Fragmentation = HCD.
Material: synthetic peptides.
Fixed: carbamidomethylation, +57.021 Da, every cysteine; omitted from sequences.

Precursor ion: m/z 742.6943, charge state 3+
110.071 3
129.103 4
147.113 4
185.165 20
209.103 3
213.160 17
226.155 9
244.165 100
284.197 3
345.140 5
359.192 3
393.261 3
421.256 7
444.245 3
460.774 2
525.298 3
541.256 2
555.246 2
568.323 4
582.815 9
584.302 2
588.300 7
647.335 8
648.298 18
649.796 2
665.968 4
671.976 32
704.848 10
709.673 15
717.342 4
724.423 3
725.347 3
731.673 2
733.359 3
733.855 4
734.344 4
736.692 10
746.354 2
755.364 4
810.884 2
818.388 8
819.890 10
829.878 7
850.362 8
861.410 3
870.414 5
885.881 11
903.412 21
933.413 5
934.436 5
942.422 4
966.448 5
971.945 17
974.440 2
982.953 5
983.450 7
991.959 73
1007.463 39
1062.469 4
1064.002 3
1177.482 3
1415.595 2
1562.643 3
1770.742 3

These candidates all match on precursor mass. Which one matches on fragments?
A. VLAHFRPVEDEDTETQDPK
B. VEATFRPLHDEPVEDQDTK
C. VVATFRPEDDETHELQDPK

A fits best. b and y ions matched to peaks: 29 for A, 2 for B and 7 for C.

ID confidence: 99%
Identified fragments:
imm(H) 110.071
y1-H2O 129.103
y1 147.113
a2 185.165
internal AH 209.103
b2 213.160
y2-H2O 226.155
y2 244.165
b3 284.197
internal TQD 345.140
y3 359.192
a4 393.261
b4 421.256
b8++ 460.774
b9++ 525.298
b5 568.323
b10++ 582.815
y5 588.300
b11++ 647.335
y16+++ 648.298
y17+++ 671.976
b12++ 704.848
y18+++ 709.673
y6 717.342
b6 724.423
precursor-H2O+++ 736.692
b13++ 755.364
b14-H2O++ 810.884
y7 818.388
b14++ 819.890
y14++ 829.878
b15-H2O++ 861.410
b15++ 870.414
y15++ 903.412
y8 933.413
b16++ 934.436
y16++ 971.945
b17-H2O++ 982.953
b17-NH3++ 983.450
b17++ 991.959
y17++ 1007.463
y9 1062.469
y18++ 1064.002
y10 1177.482